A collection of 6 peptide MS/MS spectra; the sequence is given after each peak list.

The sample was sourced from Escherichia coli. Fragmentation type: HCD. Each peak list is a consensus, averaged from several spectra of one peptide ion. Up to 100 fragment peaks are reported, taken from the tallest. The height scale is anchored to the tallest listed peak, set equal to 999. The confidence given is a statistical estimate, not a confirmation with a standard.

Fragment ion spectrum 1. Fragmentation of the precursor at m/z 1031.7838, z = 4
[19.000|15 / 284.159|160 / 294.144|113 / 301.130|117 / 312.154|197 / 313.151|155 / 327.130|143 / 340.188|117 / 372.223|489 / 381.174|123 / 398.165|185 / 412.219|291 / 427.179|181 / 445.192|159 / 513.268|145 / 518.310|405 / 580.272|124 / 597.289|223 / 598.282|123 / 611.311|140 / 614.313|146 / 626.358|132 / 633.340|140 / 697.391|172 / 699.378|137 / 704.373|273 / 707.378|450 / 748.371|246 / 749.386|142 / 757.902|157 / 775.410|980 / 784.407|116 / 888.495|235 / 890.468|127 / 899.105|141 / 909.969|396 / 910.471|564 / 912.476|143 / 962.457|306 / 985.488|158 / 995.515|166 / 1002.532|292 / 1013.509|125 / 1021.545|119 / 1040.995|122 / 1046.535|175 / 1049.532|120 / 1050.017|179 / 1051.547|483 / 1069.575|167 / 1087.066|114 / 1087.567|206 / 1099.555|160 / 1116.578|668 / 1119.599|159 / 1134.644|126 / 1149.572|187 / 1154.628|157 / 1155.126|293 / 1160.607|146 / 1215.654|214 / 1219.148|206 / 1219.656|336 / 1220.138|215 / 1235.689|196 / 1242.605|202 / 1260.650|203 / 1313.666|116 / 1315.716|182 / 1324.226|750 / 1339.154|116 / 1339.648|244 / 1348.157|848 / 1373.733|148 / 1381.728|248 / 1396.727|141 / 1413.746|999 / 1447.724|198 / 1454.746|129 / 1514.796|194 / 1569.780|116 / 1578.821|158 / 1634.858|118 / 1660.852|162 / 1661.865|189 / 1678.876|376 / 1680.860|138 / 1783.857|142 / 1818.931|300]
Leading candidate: NQHVPDWRESIDPIEAVRPAWLTPTVNNIAADLMVR
Certainty: 90%
Mods: none
Peaks accounted for: internal VPD = 312.154 | internal PIE = 340.188 | internal PTVN = 412.219 | internal ESID = 445.192 | y4 = 518.310 | y5 = 633.340 | y6 = 704.373 | y13^2 = 707.378 | y14-17^2 = 749.386 | y14^2 = 757.902 | y7 = 775.410 | y8 = 888.495 | y9 = 1002.532 | y19^2 = 1069.575 | y10-17 = 1099.555 | y10 = 1116.578 | y21^2 = 1154.628 | y21^2 isotope = 1155.126 | y11 = 1215.654 | y22^2 = 1219.148 | y22^2 isotope = 1219.656 | y22^2 2nd isotope = 1220.138 | y24-17^2 = 1315.716 | y24^2 = 1324.226 | y25^2 = 1381.728 | y13-17 = 1396.727 | y13 = 1413.746 | y14 = 1514.796

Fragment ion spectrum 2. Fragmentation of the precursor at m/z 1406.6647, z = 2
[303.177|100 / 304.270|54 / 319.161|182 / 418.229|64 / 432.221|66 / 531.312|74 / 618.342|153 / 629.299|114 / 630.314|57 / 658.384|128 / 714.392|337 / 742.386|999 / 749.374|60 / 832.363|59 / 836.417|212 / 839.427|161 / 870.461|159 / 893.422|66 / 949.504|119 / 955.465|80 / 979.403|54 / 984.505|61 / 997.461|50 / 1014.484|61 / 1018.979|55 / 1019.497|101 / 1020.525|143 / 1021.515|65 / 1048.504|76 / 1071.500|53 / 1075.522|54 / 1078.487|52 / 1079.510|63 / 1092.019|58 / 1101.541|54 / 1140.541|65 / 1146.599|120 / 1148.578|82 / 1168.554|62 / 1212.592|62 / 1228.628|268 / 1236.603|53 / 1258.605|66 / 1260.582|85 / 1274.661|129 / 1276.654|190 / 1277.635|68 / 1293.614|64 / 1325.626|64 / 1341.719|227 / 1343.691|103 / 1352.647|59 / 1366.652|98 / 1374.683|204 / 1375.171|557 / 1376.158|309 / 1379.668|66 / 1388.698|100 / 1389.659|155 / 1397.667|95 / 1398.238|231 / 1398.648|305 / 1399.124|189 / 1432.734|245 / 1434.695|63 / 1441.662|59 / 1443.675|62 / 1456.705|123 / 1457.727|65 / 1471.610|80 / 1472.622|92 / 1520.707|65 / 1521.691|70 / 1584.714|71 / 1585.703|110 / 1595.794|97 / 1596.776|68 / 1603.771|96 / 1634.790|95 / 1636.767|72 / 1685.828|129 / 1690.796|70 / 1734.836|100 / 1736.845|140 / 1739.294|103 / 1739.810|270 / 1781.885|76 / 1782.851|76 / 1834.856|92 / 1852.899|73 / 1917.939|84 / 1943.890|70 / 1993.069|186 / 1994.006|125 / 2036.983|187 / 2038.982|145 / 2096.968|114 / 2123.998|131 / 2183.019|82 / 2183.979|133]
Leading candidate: NFQFASHM(+15.99)VMFDLPFNPDLLEQR
Certainty: 90%
Mods: oxidation on M8
Peaks accounted for: y2 = 303.177 | y3 = 432.221 | y5 = 658.384 | b7 = 832.363 | y7 = 870.461 | b8 = 979.403 | y8 = 984.505 | b9-64 = 1014.484 | b9 = 1078.487 | y10 = 1228.628 | y11 = 1341.719 | prec-18^2 = 1397.667 | y12 = 1456.705 | y12 isotope = 1457.727 | b12 = 1471.610 | b12 isotope = 1472.622 | b13-64 = 1520.707 | b13-64 isotope = 1521.691 | b13 = 1584.714 | b13 isotope = 1585.703 | y13 = 1603.771 | y14 = 1734.836

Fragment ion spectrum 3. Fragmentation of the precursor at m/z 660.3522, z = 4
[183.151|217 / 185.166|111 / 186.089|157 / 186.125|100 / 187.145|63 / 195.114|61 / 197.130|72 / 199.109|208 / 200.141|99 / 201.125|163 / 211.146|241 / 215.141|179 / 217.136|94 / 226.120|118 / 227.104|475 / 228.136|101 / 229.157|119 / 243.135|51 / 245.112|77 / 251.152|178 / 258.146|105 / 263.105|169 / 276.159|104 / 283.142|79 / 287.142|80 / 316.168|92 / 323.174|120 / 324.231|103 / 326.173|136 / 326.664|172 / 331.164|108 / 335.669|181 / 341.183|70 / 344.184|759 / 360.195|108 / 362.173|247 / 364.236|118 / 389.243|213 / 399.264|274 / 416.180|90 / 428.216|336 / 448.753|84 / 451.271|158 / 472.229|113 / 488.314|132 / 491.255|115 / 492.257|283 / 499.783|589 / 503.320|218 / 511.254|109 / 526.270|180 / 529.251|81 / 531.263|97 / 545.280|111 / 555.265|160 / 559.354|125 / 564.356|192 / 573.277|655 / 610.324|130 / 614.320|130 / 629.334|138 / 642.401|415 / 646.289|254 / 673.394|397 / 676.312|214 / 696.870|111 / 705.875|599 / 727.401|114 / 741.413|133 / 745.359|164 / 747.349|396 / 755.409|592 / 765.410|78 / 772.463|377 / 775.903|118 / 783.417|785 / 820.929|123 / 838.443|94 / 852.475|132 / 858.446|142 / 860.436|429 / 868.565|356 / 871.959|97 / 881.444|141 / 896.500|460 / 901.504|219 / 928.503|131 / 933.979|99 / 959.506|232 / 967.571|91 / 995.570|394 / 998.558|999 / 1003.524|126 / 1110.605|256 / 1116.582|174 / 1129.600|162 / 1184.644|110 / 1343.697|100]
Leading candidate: NRSNTPILVDGKDVMPEVNAVLEK
Certainty: 99%
Mods: none
Peaks accounted for: internal PI-28 = 183.151 | internal NA = 186.089 | internal GK = 186.125 | internal TP = 199.109 | internal PI = 211.146 | internal LE-28 = 215.141 | internal PE = 227.104 | internal LE = 243.135 | y2-18 = 258.146 | y2 = 276.159 | b5^2 = 287.142 | internal PIL = 324.231 | internal PEV = 326.173 | b6-18^2 = 326.664 | b6^2 = 335.669 | y3 = 389.243 | internal DGKD = 416.180 | b8^2 = 448.753 | b4 = 472.229 | y4 = 488.314 | y9^2 = 499.783 | internal PEVNA = 511.254 | a5 = 545.280 | b5-18 = 555.265 | y5 = 559.354 | b5 = 573.277 | internal PEVNAV = 610.324 | y6 = 673.394 | b13-18^2 = 696.870 | b13^2 = 705.875 | y13-18^2 = 727.401 | b14^2 = 755.409 | b7-18 = 765.410 | y7 = 772.463 | b7 = 783.417 | b15^2 = 820.929 | y16^2 = 871.959 | b8 = 896.500 | y8 = 901.504 | y17^2 = 928.503 | b17^2 = 933.979 | a9 = 967.571 | b9 = 995.570 | y9 = 998.558 | b10 = 1110.605 | b21-18^2 = 1116.582 | y10 = 1129.600 | y22^2 = 1184.644 | y12 = 1343.697

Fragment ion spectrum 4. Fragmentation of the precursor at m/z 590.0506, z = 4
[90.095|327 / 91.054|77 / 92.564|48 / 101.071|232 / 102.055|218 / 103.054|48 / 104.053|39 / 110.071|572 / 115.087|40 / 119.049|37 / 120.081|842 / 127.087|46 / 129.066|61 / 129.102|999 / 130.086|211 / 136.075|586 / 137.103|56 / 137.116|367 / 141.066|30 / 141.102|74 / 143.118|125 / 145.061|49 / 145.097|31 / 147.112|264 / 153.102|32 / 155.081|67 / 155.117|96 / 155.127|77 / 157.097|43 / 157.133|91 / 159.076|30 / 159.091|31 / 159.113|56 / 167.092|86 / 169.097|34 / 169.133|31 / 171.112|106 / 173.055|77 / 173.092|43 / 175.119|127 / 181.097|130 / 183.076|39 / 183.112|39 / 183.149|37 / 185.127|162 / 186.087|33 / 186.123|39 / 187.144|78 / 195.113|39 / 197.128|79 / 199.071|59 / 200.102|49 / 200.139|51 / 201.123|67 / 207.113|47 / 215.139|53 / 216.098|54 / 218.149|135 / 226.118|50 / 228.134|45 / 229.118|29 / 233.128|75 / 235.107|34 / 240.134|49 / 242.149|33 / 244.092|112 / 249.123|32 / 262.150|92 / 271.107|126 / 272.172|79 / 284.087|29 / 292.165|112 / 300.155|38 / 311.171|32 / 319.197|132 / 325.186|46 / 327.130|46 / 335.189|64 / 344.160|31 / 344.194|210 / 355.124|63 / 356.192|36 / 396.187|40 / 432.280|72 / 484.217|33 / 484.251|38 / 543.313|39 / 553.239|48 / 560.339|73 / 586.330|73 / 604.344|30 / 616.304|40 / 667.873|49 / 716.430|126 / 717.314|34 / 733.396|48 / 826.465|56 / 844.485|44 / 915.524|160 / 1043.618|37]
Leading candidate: M(+15.99)PYKGSVEN(+0.98)GAYKAQGVQLTAK
Certainty: 90%
Mods: oxidation on M1 and deamidation on N9
Peaks accounted for: imm. Q = 101.071 | imm. E = 102.055 | imm. M = 104.053 | y1-18 = 129.102 | y1-17 = 130.086 | imm. Y = 136.075 | y1 = 147.112 | b2-64 = 181.097 | y2-18 = 200.139 | y2-17 = 201.123 | y2 = 218.149 | internal N(+0.98)GA = 244.092 | y3 = 319.197 | b3-64 = 344.160 | internal AQGV = 356.192 | y4 = 432.280 | y5-17 = 543.313 | y5 = 560.339 | b6-64 = 616.304 | y13^2 = 667.873 | y7 = 716.430 | y8 = 844.485 | y9 = 915.524 | y10 = 1043.618

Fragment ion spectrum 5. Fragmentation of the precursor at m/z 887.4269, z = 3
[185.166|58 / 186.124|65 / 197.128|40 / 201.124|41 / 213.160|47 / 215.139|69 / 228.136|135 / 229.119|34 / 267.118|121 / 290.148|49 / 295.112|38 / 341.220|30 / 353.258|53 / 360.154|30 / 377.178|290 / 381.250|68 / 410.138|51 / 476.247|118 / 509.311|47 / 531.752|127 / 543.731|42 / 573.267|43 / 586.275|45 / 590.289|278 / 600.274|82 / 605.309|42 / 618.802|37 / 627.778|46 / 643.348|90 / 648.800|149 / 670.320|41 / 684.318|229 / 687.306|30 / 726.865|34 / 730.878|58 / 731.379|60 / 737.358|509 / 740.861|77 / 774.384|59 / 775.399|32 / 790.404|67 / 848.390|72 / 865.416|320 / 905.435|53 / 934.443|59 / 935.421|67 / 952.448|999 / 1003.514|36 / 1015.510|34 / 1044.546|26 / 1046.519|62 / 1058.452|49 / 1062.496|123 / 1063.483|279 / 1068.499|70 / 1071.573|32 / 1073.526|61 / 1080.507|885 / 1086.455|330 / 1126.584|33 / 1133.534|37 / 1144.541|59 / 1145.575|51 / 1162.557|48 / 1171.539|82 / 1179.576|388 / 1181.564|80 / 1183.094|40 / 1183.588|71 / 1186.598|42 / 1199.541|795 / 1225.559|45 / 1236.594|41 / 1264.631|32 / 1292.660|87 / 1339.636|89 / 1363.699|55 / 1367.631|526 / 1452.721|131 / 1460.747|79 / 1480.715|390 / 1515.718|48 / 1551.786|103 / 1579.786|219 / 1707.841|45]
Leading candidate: MYDYLRDELPALVQ(+0.98)SQFNVSDR
Certainty: 99%
Mods: deamidation on Q14
Peaks accounted for: internal LV-28 = 185.166 | internal VQ(+0.98)-28 = 201.124 | internal LV = 213.160 | internal VQ(+0.98) = 229.119 | a2 = 267.118 | y2 = 290.148 | b2 = 295.112 | y3-17 = 360.154 | y3 = 377.178 | internal PALV = 381.250 | b3 = 410.138 | y4 = 476.247 | b8^2 = 543.731 | y5-17 = 573.267 | y5 = 590.289 | b9^2 = 600.274 | b10^2 = 648.800 | b11^2 = 684.318 | y6 = 737.358 | b12^2 = 740.861 | y7-17 = 848.390 | y7 = 865.416 | y8-18 = 934.443 | y8-17 = 935.421 | y8 = 952.448 | y18^2 = 1044.546 | a8 = 1058.452 | y9-18 = 1063.483 | b8 = 1086.455 | y10-18 = 1162.557 | a9 = 1171.539 | y20^2 = 1183.588 | b9 = 1199.541 | a11 = 1339.636 | b11 = 1367.631 | a12 = 1452.721 | b12 = 1480.715 | a13 = 1551.786 | b13 = 1579.786

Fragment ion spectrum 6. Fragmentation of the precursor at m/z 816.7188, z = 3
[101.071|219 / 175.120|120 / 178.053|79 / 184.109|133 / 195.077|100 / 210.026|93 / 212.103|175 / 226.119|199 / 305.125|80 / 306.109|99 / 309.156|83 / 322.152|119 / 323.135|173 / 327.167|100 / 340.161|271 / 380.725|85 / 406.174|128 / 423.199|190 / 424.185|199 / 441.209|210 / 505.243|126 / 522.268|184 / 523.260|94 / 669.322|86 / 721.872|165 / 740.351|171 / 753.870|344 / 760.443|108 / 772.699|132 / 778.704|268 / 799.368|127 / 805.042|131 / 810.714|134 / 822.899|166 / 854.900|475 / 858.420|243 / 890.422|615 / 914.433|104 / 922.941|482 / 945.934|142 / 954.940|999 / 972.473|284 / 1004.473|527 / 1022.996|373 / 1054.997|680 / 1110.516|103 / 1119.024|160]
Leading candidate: NPQTVEASDSSNPM(+15.99)VDRSTIQR
Certainty: 90%
Mods: oxidation on M14
Peaks accounted for: imm. Q = 101.071 | y1 = 175.120 | a2 = 184.109 | b2-17 = 195.077 | b2 = 212.103 | internal PQ = 226.119 | internal PQT-18 = 309.156 | b3-18 = 322.152 | b3-17 = 323.135 | internal PQT = 327.167 | b3 = 340.161 | y6^2 = 380.725 | b4-18 = 423.199 | b4-17 = 424.185 | b4 = 441.209 | b5-18 = 522.268 | b6 = 669.322 | y13-64^2 = 721.872 | b7 = 740.351 | y13^2 = 753.870 | y6 = 760.443 | y21^3 = 778.704 | prec-18^3 = 810.714 | y15-64^2 = 822.899 | y15^2 = 854.900 | y16-64^2 = 858.420 | y16^2 = 890.422 | y17-64^2 = 922.941 | y17-18^2 = 945.934 | y17^2 = 954.940 | y18-64^2 = 972.473 | y18^2 = 1004.473 | y19-64^2 = 1022.996 | y19^2 = 1054.997 | y20-17^2 = 1110.516 | y20^2 = 1119.024